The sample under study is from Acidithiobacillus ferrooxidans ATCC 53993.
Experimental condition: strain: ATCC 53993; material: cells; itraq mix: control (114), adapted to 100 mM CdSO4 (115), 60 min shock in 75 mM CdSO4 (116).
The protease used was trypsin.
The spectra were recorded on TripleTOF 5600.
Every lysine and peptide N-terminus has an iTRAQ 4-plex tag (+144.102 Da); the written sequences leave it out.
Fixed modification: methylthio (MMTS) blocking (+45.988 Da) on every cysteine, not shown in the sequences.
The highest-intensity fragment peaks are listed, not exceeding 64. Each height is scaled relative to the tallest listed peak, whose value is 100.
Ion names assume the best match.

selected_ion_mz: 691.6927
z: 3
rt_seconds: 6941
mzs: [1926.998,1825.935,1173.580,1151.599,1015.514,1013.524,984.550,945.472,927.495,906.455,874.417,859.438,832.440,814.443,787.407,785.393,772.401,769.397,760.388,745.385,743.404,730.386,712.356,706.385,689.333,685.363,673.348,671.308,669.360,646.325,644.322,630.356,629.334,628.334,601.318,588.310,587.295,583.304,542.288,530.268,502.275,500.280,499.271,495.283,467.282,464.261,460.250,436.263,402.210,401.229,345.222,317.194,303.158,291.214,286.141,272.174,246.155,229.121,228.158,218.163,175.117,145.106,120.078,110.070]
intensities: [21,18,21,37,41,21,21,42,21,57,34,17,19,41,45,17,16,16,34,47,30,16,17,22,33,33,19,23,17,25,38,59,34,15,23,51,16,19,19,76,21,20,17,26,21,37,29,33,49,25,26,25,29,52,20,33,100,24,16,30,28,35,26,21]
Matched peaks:
- 175.12: y(1)
- 246.16: y(2)
- 286.14: int. GID
- 345.22: y(3)
- 401.23: b(3)
- 460.25: y(4)
- 502.28: a(4)
- 530.27: b(4)
- 587.30: y(11)^2
- 629.33: b(5)
- 630.36: y(6)
- 730.39: b(6)
- 745.39: y(7)
- 769.40: b(7)-H2O
- 772.40: y(15)^2
- 787.41: b(7)
- 874.42: y(8)
- 945.47: y(9)
- 1015.51: b(9)
- 1173.58: y(11)
Peptide: QGAEVTGIDLAEDGLDVAR (prob. 99%)
Formula: C84[13C]3H145N24[15N]O33; Mass error: +2.7 ppm; Share of listed intensity explained: 37%; Backbone bonds with an ion: 15 of 18; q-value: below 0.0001; Source protein: Ubiquinone biosynthesis O-methyltransferase (ubiG, A0A2W1KGJ6); Protein's organism: Acidithiobacillus ferrooxidans; Neutral mass: 2072.056 Da; Residues whose order the peaks leave open: Q1-A3, G14-L15